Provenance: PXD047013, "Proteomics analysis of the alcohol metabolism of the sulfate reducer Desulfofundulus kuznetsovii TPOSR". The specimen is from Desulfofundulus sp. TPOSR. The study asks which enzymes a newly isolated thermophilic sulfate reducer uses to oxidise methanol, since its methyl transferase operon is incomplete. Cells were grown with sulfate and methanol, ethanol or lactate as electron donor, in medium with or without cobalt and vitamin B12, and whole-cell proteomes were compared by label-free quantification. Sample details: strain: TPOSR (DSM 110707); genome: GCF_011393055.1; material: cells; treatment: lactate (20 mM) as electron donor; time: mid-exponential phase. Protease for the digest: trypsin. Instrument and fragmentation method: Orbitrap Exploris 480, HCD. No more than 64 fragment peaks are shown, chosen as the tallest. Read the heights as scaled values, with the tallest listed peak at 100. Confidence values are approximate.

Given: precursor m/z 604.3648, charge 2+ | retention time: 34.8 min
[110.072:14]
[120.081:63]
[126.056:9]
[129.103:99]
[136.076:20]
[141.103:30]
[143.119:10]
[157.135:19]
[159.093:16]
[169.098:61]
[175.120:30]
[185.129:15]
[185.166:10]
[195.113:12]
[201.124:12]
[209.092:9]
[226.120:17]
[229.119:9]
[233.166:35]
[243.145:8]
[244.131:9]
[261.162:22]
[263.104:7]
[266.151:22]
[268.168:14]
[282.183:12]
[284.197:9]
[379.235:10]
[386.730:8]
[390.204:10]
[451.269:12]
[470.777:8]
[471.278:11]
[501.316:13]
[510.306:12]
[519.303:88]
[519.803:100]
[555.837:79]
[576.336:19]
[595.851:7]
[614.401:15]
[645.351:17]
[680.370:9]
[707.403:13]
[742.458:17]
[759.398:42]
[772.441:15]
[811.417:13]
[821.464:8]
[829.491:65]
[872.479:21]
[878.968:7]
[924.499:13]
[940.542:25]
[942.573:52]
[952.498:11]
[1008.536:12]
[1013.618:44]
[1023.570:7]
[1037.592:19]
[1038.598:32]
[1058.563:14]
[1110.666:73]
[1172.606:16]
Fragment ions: 175.120: y(1) +R | 501.316: y(4) +LNV | 614.401: y(5) +L | 742.458: y(6) +Q | 829.491: y(7) +S | 942.573: y(8) +L | 1013.618: y(9) +A | 1110.666: y(10) +P | 555.837: y(10)++ | 195.113: b(2) +PP | 266.151: b(3) +A | 379.235: b(4) +L | 595.851: parent-NH3++ | 282.183: internal PAL
Best candidate: PPALSQLLNVR
Chance of being right: 99%
Next best: -
PTMs: none
Molecular formula: C54H94N16O15
Calculated monoisotopic mass: 1206.7085 Da
Precursor error: +5.5 ppm
Backbone bonds with an ion: 8 of 10
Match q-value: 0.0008
Measured neutral mass: 1206.715 Da
Peptide ends: one end was not made by the enzyme
Stretches of unproven order: L8-V10